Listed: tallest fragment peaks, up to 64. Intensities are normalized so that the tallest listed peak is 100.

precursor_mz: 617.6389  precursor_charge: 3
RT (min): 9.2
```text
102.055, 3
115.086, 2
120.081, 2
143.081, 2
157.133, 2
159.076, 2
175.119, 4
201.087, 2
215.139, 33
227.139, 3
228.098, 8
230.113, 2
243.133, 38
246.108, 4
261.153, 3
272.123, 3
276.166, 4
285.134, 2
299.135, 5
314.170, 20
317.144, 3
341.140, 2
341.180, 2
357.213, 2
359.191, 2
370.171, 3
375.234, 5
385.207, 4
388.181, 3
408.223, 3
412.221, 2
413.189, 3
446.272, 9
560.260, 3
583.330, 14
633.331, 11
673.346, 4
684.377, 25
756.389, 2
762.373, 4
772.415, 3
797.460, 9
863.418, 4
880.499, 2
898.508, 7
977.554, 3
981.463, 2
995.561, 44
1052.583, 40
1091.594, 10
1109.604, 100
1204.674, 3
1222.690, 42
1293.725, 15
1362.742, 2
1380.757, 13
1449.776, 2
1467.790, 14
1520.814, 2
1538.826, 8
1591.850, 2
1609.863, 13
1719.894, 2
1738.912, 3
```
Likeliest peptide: FHQFLVSETESGNISR
How sure: 90%
Next best: none
Monoisotopic mass: 1849.8959 Da; Matched intensity: 9%; Backbone bonds with an ion: 10 of 15; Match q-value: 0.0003; Precursor neutral mass: 1849.895 Da; Residues the ladder does not order: F1-H2, S7-E8, S11-N13, I14-S15
Peak annotations: 175.12 = y1 | 375.23 = y3 | 633.33 = y6 | 762.37 = y7 | 863.42 = y8 | 285.13 = b2 | 413.19 = b3 | 560.26 = b4 | 673.35 = b5 | 772.42 = b6 | 272.12 = b4-NH3^2 | 102.06 = imm E | 120.08 = imm F

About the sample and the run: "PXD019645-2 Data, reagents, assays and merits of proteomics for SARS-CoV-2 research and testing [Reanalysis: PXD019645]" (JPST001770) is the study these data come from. Proteolysis was carried out with trypsin. Acquired on Orbitrap Fusion Lumos.